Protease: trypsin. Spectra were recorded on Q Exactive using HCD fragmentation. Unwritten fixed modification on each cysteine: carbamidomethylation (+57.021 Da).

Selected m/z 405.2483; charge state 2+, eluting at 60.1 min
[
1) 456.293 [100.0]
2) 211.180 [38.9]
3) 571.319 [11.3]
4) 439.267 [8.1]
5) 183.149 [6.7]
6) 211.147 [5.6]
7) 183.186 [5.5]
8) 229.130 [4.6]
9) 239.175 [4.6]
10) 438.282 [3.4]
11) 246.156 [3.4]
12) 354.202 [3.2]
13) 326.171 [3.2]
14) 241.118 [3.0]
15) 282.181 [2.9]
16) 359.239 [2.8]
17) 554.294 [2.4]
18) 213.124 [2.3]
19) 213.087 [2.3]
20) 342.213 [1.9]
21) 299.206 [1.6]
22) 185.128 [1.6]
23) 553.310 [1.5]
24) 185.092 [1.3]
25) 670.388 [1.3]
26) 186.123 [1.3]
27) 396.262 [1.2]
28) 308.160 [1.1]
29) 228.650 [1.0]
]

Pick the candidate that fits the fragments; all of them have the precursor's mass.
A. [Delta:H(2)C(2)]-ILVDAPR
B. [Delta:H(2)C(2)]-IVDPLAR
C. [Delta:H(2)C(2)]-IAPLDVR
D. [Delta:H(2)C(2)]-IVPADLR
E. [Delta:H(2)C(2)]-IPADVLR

It is B, [Delta:H(2)C(2)]-IVDPLAR. Series b and y, matched ions: 1 for A, 8 for B, 2 for C, 3 for D and 1 for E.

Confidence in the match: probable, 90%
Fragment ions:
246.156  y2
359.239  y3
456.293  y4
228.650  y4^2
571.319  y5
670.388  y6
239.175  b2
354.202  b3
229.130  y2-17
342.213  y3-17
438.282  y4-18
439.267  y4-17
553.310  y5-18
554.294  y5-17
211.180  a2
185.092  int DP-28
185.128  int LA
213.087  int DP
282.181  int PLA
326.171  int DPL